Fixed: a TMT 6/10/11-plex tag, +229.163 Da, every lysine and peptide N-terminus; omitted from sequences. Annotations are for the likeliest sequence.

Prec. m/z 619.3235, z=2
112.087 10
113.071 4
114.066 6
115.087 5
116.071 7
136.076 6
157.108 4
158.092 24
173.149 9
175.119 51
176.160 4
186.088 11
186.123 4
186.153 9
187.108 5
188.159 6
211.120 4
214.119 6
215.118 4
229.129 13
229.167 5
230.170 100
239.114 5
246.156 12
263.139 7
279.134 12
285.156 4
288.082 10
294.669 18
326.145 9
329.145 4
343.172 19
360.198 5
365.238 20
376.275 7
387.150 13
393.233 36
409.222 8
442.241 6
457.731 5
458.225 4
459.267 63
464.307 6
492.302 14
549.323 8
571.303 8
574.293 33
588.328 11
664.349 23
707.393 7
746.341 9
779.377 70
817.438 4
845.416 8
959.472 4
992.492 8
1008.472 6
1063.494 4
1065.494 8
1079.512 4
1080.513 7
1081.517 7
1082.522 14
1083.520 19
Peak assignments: y1 = 175.119 | y2 = 246.156 | y3 = 360.198 | y4 = 459.267 | y5 = 574.293 | y7 = 746.341 | y8 = 845.416 | b1 = 393.233 | b2 = 492.302 | b3 = 549.323 | b4 = 664.349 | b5 = 779.377 | b7 = 992.492 | y1-H2O = 157.108 | y1-NH3 = 158.092 | y2-NH3 = 229.129 | y3-NH3 = 343.172 | y4-NH3 = 442.241 | y5-NH3 2+ = 279.134 | a1 = 365.238 | a2 = 464.307 | internal NA = 186.088 | internal VN-CO = 186.123 | internal VN = 214.119 | internal VNA = 285.156 | internal GDD = 288.082 | internal DVN = 329.145 | internal VGDD = 387.150 | R-NH3 immonium = 112.087 | Y immonium = 136.076 | intact tag = 230.170
Candidate peptides: {"YVGDDVNAR": "very strong"}
Mass error: +1.9 ppm
Matched intensity: 72%
Residues the ladder does not order: none

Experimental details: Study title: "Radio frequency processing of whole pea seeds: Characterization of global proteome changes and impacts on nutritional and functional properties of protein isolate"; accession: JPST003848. The sample was sourced from Lathyrus oleraceus subsp. oleraceus. The peptides come from proteins digested with trypsin. These are HCD spectra acquired on Q Exactive.